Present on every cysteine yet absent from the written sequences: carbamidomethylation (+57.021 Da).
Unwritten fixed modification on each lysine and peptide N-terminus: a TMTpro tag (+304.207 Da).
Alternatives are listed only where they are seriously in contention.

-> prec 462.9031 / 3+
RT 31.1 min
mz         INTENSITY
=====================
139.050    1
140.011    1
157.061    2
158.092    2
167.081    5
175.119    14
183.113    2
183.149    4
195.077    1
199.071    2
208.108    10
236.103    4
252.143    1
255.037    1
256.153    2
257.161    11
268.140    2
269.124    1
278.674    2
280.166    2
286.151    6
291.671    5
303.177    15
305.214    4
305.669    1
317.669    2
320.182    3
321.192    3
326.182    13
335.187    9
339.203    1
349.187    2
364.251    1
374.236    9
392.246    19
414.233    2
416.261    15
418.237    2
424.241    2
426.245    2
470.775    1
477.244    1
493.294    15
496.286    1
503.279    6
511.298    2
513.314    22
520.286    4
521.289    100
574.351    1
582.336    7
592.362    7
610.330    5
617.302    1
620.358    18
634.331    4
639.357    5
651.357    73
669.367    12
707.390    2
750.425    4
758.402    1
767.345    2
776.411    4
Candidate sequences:
#1 SEVSS(+79.97)PIQR	99%
Mods: phosphorylation on S5; Elemental formula: C49[13C]7H97N14[15N]2O22P; Calculated monoisotopic mass: 1385.6877 Da; Precursor mass error: -0.1 ppm; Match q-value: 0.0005; Protein match: Pleckstrin homology domain-containing family A member 5 (PLEKHA5, Q9HAU0); Organism: Homo sapiens; Order not shown by the fragments: none
Annotation: 158.092 (y1-NH3+), 175.119 (y1+), 255.037 (internal SS(+79.97)), 257.161 (y4++), 286.151 (y2-NH3+), 291.671 (y5-H3PO4++), 303.177 (y2+), 305.214 (whole tag), 335.187 (y6-H3PO4++), 339.203 (internal PIQ), 364.251 (a1+), 392.246 (b1+), 416.261 (y3+), 493.294 (a2+), 496.286 (y4-NH3+), 503.279 (b2-H2O+), 513.314 (y4+), 521.289 (b2+), 582.336 (y5-H3PO4+), 592.362 (a3+), 620.358 (b3+), 669.367 (y6-H3PO4+), 707.390 (b4+), 767.345 (y6+), 776.411 (b5-H3PO4+)

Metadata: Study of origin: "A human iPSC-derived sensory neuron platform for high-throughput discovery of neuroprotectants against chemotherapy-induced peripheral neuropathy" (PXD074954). The sample analysed here came from Homo sapiens. The protease used was trypsin. Fragmentation was carried out by HCD, with Orbitrap Ascend as the instrument.